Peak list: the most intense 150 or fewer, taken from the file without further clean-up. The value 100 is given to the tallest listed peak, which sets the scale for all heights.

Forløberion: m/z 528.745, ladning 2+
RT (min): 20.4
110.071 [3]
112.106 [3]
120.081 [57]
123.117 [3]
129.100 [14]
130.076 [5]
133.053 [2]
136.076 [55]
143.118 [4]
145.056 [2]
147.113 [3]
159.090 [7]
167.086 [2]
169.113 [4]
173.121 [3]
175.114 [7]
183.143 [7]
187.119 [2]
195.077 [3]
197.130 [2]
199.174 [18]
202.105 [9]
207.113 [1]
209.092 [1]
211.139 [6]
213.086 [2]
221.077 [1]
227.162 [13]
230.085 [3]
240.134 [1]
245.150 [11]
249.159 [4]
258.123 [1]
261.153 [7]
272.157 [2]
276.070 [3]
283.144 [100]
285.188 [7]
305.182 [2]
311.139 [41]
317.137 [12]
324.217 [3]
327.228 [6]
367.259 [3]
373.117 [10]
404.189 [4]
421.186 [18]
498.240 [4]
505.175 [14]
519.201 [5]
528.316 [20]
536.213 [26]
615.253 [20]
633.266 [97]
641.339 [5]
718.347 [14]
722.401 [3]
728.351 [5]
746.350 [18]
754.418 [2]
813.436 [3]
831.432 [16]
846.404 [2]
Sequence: FYLPN[+0.9840]C[+57.0215]NK
Confidence in the match: secure, 99%
Elemental formula: C48H69N11O14S | Cleavages seen: 6 of 7 | Protein match: Insulin-like growth factor-binding protein 1 (IGFBP1, P08833) | Organism: Homo sapiens | Precursor neutral mass: 1055.475 Da
Peak labels: 147.113 y1 | 261.153 y2 | 421.186 y3 | 536.213 y4 | 633.266 y5 | 317.137 y5^2 | 746.350 y6 | 311.139 b2 | 283.144 a2 | 213.086 int. PN[+0.9840] | 373.117 int. PN[+0.9840]C[+57.0215] | 120.081 Imm-F | 136.076 Imm-Y

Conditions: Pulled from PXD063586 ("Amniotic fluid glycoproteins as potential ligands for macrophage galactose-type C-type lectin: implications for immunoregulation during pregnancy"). Origin (species): Homo sapiens. Experimental condition: material: amniotic fluid. The digesting enzyme was trypsin. Mass spectrometer: Orbitrap Exploris 480.